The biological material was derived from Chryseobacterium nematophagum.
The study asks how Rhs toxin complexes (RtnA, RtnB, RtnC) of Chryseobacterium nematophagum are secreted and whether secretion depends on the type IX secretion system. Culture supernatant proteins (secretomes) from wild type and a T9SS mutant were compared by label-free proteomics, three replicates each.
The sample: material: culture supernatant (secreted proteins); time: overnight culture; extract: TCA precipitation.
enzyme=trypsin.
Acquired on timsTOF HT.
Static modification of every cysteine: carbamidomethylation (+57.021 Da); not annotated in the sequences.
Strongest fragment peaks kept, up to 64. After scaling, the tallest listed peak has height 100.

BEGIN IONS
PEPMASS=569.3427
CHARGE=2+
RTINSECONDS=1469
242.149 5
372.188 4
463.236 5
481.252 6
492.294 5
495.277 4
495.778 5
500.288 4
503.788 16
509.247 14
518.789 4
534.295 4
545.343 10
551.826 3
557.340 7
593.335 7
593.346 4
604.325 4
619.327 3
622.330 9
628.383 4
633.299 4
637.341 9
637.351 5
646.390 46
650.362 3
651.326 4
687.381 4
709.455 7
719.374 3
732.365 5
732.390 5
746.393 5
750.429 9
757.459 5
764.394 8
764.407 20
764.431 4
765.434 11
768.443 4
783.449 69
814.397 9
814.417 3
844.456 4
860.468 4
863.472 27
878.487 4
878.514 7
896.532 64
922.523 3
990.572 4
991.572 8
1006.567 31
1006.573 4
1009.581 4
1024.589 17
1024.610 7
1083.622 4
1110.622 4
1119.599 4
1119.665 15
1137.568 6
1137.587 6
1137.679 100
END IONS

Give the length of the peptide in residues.
Its length is 10 residues.

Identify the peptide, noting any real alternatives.
IQIHTGNVKK
How sure: 99%

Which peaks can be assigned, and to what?
545.343 y5
646.390 y6
783.449 y7
896.532 y8
1024.589 y9
242.149 b2
492.294 b4
593.346 b5
650.362 b6
764.407 b7
863.472 b8
991.572 b9
628.383 y6-H2O
765.434 y7-H2O
878.514 y8-H2O
1006.573 y9-H2O
503.788 y9-H2O^2
746.393 b7-H2O
1137.679 precursor
372.188 int. TGNV